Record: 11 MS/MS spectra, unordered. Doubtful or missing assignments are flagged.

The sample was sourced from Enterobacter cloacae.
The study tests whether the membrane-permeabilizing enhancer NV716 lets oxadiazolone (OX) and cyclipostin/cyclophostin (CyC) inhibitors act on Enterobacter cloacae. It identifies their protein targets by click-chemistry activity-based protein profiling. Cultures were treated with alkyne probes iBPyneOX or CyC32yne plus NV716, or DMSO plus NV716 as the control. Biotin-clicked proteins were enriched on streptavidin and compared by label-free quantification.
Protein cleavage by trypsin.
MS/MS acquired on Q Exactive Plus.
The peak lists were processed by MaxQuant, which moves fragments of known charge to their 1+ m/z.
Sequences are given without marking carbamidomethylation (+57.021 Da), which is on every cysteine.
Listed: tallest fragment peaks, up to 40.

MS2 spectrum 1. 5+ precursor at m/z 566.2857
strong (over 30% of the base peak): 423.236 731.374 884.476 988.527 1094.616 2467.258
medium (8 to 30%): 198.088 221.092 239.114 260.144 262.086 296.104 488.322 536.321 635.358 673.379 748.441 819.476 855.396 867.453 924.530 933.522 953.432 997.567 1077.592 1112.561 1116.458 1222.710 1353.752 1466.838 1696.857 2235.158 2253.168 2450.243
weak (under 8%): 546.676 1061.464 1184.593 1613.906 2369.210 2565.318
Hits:
1. NM(ox)VVDTHTANDFIMKPLPNHLFTR, 99%
Peak assignments: y3 +FTR (423.236), y4 +L (536.321), y5 +H (673.379), y7 +PN (884.476), y8 +L (997.567), y9 +P (1094.616), y10 +K (1222.710), y11 +M (1353.752), y12 +I (1466.838), y13 +F (1613.906), y19 (2253.168), y20^2 +D (1184.593), y21 +V (2467.258), b2 +NM(ox) (262.086), y7-17 (867.453), y9-17 (1077.592), y19-18 (2235.158), y21-17 (2450.243), b2-64 (198.088), int. TH (239.114), int. MK (260.144)

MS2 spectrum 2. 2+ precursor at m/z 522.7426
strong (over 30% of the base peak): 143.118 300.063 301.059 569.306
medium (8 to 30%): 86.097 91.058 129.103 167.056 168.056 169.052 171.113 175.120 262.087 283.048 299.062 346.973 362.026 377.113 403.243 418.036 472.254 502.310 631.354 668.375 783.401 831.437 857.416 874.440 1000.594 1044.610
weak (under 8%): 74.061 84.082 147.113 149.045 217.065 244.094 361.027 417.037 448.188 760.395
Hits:
1. M(ox)NDVPPAER, 99%
Peak assignments: y1 +R (175.120), y4 +PAE (472.254), y5 +P (569.306), y6 +V (668.375), y7 +D (783.401), b2 +M(ox)N (262.087), b3 +D (377.113)

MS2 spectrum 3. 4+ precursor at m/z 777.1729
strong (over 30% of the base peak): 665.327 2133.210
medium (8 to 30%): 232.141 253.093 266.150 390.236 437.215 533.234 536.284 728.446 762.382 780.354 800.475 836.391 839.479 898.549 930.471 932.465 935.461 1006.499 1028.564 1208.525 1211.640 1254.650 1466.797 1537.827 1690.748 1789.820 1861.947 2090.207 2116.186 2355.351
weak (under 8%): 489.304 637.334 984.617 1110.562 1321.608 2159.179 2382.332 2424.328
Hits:
1. LNTEGSLTLVQVVDVPGQVQPMVVSPDKR, 55%
Peak assignments: y7 (800.475), y14 (1537.827), b10 (1028.564), y20-18 (2159.179)

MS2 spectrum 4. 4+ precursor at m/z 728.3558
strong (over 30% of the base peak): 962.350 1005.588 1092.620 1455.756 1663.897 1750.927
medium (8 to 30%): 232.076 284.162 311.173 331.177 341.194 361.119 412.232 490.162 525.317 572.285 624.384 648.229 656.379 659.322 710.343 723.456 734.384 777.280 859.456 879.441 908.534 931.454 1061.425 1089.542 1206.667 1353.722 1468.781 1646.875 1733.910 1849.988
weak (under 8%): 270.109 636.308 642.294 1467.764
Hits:
1. ACEESAEGQVVSPVNFNSPGQVVIAGHK, 99%
Peak assignments: y3 +GHK (341.194), y4 +A (412.232), y5 +I (525.317), y6 +V (624.384), y7 +V (723.456), y9 +GQ (908.534), y10 +P (1005.588), y11 +S (1092.620), y12 +N (1206.667), y13 +F (1353.722), y14 +N (1467.764), y14^2 (734.384), y16 +PV (1663.897), y17 +S (1750.927), y18 +V (1849.988), b2 +AC (232.076), b3 +E (361.119), b4 +E (490.162), b6 +SA (648.229), b7 +E (777.280), b9 +GQ (962.350), b10 +V (1061.425), y16-17 (1646.875), y17-17 (1733.910), int. VSP (284.162), int. PVN (311.173), int. PVNFN (572.285)

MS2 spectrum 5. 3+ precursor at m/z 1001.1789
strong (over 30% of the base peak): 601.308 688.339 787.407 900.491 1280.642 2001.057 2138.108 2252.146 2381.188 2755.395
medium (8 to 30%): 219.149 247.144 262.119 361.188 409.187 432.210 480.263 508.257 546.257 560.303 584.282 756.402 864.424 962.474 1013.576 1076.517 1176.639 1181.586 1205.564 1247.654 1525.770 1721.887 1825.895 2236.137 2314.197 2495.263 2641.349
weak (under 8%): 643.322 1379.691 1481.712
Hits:
1. VFNFIENPYRPVSFDYLLVSPQNSR, 99%
Peak assignments: y5 (601.308), y6 +S (688.339), y7 +V (787.407), y8 +L (900.491), y9 +L (1013.576), y10 +Y (1176.639), y13 +SFD (1525.770), y15 +PV (1721.887), y18 +PYR (2138.108), y19 +N (2252.146), y20 +E (2381.188), y22 +FI (2641.349), y23 +N (2755.395), b2 +VF (247.144), b3 +N (361.188), b4 +F (508.257), b7 +IEN (864.424), b10 +PYR (1280.642), b15 (1825.895), b19 (2314.197), y5-17 (584.282), a2 (219.149), a4 (480.263), int. FN (262.119), int. FNF (409.187), int. PVSFD (546.257)

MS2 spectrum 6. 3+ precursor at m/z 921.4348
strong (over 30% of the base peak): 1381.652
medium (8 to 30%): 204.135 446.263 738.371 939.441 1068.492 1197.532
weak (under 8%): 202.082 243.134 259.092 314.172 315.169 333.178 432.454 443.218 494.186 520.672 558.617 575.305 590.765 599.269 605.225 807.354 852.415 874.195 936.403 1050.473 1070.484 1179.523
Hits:
1. M(ox)LNRYGSPGELFYIDEDGQLICR, 60%
Peak assignments: b12 (1381.652)

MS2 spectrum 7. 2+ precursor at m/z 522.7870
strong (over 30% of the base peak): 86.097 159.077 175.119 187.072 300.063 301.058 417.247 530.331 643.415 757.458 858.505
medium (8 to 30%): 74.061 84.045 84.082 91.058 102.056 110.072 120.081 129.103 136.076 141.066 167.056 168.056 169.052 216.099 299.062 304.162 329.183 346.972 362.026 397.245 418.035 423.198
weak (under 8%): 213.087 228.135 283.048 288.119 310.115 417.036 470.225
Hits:
1. GETNLLLER, 99%
Peak assignments: y1 +R (175.119), y2 +E (304.162), y3 +L (417.247), y4 +L (530.331), y5 +L (643.415), y6 +N (757.458), y7 +T (858.505), b2 +GE (187.072), b3 +T (288.119), a2 (159.077), int. TN (216.099), int. NL (228.135), int. TNL (329.183), T immonium (74.061), E-18 immonium (84.045), L/I immonium (86.097), E immonium (102.056)

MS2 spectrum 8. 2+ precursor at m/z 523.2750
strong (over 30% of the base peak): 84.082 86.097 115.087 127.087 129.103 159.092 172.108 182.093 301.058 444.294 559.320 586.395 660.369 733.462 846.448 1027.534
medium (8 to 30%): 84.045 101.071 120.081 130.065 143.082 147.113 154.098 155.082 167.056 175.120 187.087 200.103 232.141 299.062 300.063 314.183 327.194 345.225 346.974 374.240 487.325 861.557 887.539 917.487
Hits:
1. QAWTDVLGR, 99%
Peak assignments: y1 +R (175.120), y2 +G (232.141), y3 +L (345.225), y4 +V (444.294), y5 +D (559.320), y6 +T (660.369), y7 +W (846.448), y8 +A (917.487), b2 +QA (200.103), b2-18 (182.093), a1 (101.071), a2 (172.108), Q-17 immonium (84.045), L/I immonium (86.097), W immonium (159.092)

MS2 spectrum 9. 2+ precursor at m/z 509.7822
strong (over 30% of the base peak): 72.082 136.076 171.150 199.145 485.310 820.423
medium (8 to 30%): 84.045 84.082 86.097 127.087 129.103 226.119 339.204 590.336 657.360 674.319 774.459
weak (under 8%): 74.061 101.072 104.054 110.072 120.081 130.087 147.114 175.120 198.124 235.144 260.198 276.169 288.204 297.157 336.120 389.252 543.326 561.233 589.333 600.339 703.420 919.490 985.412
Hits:
1. VVYGDPQLK, 99%
Peak assignments: y1 +K (147.114), y2 +L (260.198), y4 +PQ (485.310), y5 +D (600.339), y6 +G (657.360), y7 +Y (820.423), y8 +V (919.490), b2 +VV (199.145), y1-18 (129.103), y1-17 (130.087), a2 (171.150), int. PQ-28 (198.124), int. PQ (226.119), int. YGD (336.120), int. PQL (339.204), V immonium (72.082), Q-17 immonium (84.045), K-17 immonium (84.082), L/I immonium (86.097), Q immonium (101.072), Y immonium (136.076)

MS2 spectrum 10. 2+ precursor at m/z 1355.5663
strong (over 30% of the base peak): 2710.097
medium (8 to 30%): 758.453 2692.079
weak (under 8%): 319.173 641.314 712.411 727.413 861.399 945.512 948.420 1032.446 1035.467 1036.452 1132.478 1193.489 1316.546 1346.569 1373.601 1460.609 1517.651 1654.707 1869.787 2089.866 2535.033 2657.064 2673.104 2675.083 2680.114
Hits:
1. SSSGQSSGYSQHGSGSGHSSGYGQHGSR, 90%
Peak assignments: y3 +GSR (319.173), y6 +GQH (641.314), y8 +GY (861.399), y9 +S (948.420), y10 +S (1035.467), y14 (1373.601), y15 +S (1460.609), y16 +G (1517.651), y17 +H (1654.707), y19 +SQ (1869.787), y21 +GY (2089.866), y23^2 +SS (1132.478), b12 (1193.489), y21-18^2 (1036.452), parent-18^2 (1346.569)

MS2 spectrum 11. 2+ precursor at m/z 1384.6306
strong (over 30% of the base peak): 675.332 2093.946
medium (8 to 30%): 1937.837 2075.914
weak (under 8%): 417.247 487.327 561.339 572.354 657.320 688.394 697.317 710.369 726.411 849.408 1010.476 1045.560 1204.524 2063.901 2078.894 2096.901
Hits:
1. EAPVPNLWHGWFSENVDDDTSPQK, 60%
Peak assignments: y6 (675.332), b18 (2093.946), y6-18 (657.320), b18-18 (2075.914)